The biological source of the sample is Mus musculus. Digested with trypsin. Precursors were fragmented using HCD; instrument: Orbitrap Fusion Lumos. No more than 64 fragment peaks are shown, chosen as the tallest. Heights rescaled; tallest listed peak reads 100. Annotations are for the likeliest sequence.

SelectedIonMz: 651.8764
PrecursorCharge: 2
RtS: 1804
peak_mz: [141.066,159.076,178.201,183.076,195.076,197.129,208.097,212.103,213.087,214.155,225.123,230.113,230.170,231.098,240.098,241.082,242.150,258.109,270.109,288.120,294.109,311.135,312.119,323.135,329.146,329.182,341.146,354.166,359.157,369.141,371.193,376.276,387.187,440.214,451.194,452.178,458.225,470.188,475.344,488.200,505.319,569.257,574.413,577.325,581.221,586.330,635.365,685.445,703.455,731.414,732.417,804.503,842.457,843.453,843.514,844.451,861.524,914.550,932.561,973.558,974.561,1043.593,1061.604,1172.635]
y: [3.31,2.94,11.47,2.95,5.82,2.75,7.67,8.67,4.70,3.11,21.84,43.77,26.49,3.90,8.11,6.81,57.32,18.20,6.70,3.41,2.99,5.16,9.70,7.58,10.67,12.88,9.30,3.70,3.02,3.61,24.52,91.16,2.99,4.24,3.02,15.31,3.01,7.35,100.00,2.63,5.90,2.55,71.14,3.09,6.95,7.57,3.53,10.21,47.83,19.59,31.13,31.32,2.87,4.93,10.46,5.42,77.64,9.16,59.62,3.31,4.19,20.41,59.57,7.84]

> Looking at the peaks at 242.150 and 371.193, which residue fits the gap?
Gap: 129.043 | Match: glutamate (E) | Residue mass: 129.043

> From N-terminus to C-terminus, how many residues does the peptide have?
It has 10 residues.

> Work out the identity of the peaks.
{"376.276": "y1", "475.344": "y2", "574.413": "y3", "703.455": "y4", "804.503": "y5", "861.524": "y6", "932.561": "y7", "1061.604": "y8", "242.150": "b2", "371.193": "b3", "685.445": "y4-H2O", "843.514": "y6-H2O", "914.550": "y7-H2O", "1043.593": "y8-H2O", "1172.635": "y9-NH3", "586.330": "y9-H2O++", "225.123": "b2-NH3", "354.166": "b3-NH3", "214.155": "a2", "141.066": "internal GT-H2O", "159.076": "internal GT", "212.103": "internal AGT-H2O", "213.087": "internal TE-H2O", "230.113": "internal AGT", "231.098": "internal TE", "240.098": "internal QE-H2O", "258.109": "internal QE", "270.109": "internal GTE-H2O", "288.120": "internal GTE", "311.135": "internal QEA-H2O", "329.146": "internal QEA", "359.157": "internal EAGT", "387.187": "internal GTEV", "230.170": "tag ion"}

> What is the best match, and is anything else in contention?
IQEAGTEVVK(+229.16)
Confidence: 99%
Other candidates: none

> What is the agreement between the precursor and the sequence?
The error is -0.9 ppm, given a calculated m/z of 651.8770.

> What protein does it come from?
Malate dehydrogenase, mitochondrial (Mdh2, P08249), residues 230 to 239.

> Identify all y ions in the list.
y1, y2, y3, y4, y5, y6, y7 and y8.

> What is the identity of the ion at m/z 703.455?
The peak at m/z 703.455 comes from y4, that is, the last 4 residues (EVVK), charge 1+.